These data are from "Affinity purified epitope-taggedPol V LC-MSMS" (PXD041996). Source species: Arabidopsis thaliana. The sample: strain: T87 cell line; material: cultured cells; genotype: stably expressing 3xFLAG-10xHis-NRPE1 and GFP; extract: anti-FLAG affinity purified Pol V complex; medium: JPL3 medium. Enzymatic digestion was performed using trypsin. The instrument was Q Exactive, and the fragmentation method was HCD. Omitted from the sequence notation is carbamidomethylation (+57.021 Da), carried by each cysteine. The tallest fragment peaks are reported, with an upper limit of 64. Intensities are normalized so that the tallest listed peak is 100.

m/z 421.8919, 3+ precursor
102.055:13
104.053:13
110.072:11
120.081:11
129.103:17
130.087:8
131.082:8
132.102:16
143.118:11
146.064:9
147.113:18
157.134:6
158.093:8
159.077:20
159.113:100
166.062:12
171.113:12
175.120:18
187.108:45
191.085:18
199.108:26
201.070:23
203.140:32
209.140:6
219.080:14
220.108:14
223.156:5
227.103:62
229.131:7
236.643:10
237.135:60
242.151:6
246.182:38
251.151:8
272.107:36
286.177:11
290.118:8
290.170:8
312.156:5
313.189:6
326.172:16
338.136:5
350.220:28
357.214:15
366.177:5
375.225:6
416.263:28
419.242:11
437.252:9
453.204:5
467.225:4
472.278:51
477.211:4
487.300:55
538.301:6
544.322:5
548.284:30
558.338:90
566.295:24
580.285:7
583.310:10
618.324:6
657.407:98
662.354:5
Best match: VHISEPEPEVK
Probability correct: 0.99
Alternatives: none found
Modified residues: none; Error: +2.5 ppm; Backbone bonds with an ion: 8 of 10; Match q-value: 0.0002; From protein: Dehydrin ERD14 (ERD14, P42763); Location: 56-66; Measured neutral mass: 1262.654 Da; Residues whose order the peaks leave open: V1-H2, P6-E7
Labelled peaks:
102.055:13 "E immonium"
104.053:13 "unknown"
110.072:11 "H immonium"
120.081:11 "unknown"
129.103:17 "y(1)-H2O"
130.087:8 "y(1)-NH3"
131.082:8 "unknown"
132.102:16 "unknown"
143.118:11 "unknown"
146.064:9 "unknown"
147.113:18 "y(1)"
157.134:6 "unknown"
158.093:8 "unknown"
159.077:20 "unknown"
159.113:100 "unknown"
166.062:12 "unknown"
171.113:12 "unknown"
175.120:18 "unknown"
187.108:45 "unknown"
191.085:18 "unknown"
199.108:26 "unknown"
201.070:23 "unknown"
203.140:32 "unknown"
209.140:6 "a(2)"
219.080:14 "unknown"
220.108:14 "unknown"
223.156:5 "unknown"
227.103:62 "unknown"
229.131:7 "unknown"
236.643:10 "y(4)++"
237.135:60 "b(2)"
242.151:6 "unknown"
246.182:38 "y(2)"
251.151:8 "unknown"
272.107:36 "unknown"
286.177:11 "unknown"
290.118:8 "unknown"
290.170:8 "unknown"
312.156:5 "unknown"
313.189:6 "unknown"
326.172:16 "PEV internal"
338.136:5 "unknown"
350.220:28 "b(3)"
357.214:15 "y(3)-H2O"
366.177:5 "unknown"
375.225:6 "y(3)"
416.263:28 "unknown"
419.242:11 "b(4)-H2O"
437.252:9 "b(4)"
453.204:5 "unknown"
467.225:4 "HISE internal"
472.278:51 "y(4)"
477.211:4 "unknown"
487.300:55 "unknown"
538.301:6 "a(5)"
544.322:5 "unknown"
548.284:30 "b(5)-H2O"
558.338:90 "unknown"
566.295:24 "b(5)"
580.285:7 "unknown"
583.310:10 "y(5)-H2O"
618.324:6 "unknown"
657.407:98 "unknown"
662.354:5 "unknown"